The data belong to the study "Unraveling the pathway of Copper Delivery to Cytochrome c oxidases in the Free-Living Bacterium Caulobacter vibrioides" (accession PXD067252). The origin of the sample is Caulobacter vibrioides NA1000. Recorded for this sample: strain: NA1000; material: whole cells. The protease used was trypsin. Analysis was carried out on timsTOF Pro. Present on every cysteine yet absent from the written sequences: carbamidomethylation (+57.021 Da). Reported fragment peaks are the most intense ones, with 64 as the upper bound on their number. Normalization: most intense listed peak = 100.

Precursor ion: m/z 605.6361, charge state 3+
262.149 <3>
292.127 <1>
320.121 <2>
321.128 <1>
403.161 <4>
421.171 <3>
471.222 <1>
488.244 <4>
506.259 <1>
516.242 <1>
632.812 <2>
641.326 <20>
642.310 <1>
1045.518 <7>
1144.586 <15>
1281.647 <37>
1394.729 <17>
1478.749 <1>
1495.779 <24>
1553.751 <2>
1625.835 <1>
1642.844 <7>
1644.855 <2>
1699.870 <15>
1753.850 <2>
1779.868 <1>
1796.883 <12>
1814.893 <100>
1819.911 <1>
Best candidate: DGFTLHVCQLRPESR, 99%
Chemical formula: C77H123N25O24S
Theoretical neutral mass: 1813.8894 Da
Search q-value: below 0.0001
Organism: Caulobacter vibrioides
Peak labels: y2+ 262.149; y4+ 488.244; y8+ 1045.518; y9+ 1144.586; y10+ 1281.647; y10++ 641.326; y11+ 1394.729; y12+ 1495.779; y13+ 1642.844; y14+ 1699.870; b3+ 320.121; b4+ 421.171; b13+ 1553.751; y4-NH3+ 471.222; y10-NH3++ 632.812; y12-NH3+ 1478.749; b4-H2O+ 403.161; b5-H2O+ 516.242; a3+ 292.127; parent+ 1814.893